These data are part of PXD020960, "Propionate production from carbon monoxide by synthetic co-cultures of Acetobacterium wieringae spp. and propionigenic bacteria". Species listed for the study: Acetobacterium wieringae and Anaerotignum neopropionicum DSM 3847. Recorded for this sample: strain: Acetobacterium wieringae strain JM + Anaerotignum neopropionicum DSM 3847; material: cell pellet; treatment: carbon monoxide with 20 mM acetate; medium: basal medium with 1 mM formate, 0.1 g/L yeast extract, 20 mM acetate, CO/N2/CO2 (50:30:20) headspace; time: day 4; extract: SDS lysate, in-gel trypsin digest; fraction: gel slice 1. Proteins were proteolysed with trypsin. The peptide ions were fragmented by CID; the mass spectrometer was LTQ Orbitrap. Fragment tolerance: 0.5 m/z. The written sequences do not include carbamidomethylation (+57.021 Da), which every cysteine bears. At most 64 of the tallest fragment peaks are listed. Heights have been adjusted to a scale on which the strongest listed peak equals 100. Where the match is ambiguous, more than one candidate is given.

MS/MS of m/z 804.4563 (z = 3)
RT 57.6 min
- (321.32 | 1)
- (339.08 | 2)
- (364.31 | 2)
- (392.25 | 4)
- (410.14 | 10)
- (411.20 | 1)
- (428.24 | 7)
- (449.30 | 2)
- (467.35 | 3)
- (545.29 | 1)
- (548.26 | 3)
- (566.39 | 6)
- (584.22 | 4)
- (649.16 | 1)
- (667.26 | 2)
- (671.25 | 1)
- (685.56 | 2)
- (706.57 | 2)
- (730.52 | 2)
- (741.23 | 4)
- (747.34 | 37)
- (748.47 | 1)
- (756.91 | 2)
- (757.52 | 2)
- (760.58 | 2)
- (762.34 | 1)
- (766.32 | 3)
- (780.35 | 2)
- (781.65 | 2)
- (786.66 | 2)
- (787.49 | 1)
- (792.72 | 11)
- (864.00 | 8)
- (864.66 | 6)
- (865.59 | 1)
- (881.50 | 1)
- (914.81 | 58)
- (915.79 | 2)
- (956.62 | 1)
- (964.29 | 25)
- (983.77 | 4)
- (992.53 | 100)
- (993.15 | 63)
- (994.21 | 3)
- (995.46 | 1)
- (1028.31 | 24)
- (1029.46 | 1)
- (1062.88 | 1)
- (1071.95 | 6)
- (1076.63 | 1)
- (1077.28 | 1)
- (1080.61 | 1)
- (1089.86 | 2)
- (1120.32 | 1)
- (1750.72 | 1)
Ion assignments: 410.14 is b5-H2O or y12+++ | 428.24 is b5 | 467.35 is b6-H2O | 566.39 is b7-H2O | 667.26 is b8-H2O | 730.52 is y7 | 747.34 is y23+++ | 756.91 is y15++ | 766.32 is y24+++ | 780.35 is b9-H2O | 864.00 is y17++ | 914.81 is y18++ | 964.29 is y19++ | 983.77 is y20-H2O++ | 992.53 is y20++ | 1028.31 is y21++ | 1071.95 is y22++
Proposed sequence: DGPSAGVTLTTALASLILGKPVDSK
Probability: 99%
Mods: none
Elemental formula: C106H183N27O36
Matched intensity: 68%
Bond coverage: 10 of 24
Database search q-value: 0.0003
Observed mass: 2410.347 Da
Order not fixed by the main ion series: L9-T10, T11-L18, G19-K25